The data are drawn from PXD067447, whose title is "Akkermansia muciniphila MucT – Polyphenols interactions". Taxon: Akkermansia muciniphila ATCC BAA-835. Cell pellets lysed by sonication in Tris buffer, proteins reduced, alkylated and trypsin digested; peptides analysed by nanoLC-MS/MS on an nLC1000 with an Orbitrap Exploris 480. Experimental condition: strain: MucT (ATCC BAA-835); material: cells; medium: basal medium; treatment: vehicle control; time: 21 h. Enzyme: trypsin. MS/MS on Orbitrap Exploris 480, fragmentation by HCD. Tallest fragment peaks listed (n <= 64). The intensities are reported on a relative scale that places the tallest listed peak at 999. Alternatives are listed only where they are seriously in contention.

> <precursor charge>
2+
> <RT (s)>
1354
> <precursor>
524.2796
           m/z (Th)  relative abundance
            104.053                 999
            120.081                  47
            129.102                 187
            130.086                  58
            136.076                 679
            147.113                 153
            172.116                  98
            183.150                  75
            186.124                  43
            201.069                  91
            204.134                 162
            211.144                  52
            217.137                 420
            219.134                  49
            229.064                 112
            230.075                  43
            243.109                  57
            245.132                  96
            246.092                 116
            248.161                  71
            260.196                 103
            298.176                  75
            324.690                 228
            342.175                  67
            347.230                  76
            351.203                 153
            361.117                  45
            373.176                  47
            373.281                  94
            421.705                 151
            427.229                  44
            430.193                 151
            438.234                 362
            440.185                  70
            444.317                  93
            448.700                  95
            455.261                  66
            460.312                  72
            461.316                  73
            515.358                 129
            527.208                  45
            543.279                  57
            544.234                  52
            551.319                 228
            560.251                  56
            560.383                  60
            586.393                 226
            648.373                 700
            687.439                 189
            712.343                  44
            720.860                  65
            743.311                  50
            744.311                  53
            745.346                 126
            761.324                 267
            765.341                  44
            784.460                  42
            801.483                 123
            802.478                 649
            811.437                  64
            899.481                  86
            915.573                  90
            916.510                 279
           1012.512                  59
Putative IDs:
#1 MNDTAAAILK, 99%
Modified residues: none; Monoisotopic mass: 1046.5430 Da; Explained intensity: 31%; Cleavages seen: 9 of 9; From protein: Uracil-DNA glycosylase superfamily (Amuc_0211, B2UMA6); Residues: 1-10; Organism: Akkermansia muciniphila
Peak annotations: 104.053 M immonium, 129.102 y1-H2O, 130.086 y1-NH3, 147.113 y1, 229.064 b2-NH3, 246.092 b2, 260.196 y2, 361.117 b3, 373.281 y3, 444.317 y4, 515.358 y5, 586.393 y6, 687.439 y7, 784.460 y8-H2O, 899.481 y9-NH3, 916.510 y9
Probable second peptide in the scan: MGNKESNYPLSFGK (3+, m/z 524.59): 204.134 y2, 351.203 y3, 438.234 y4, 551.319 y5, 560.251 b5, 648.373 y6, 761.324 b7, 811.437 y7, 1012.512 y9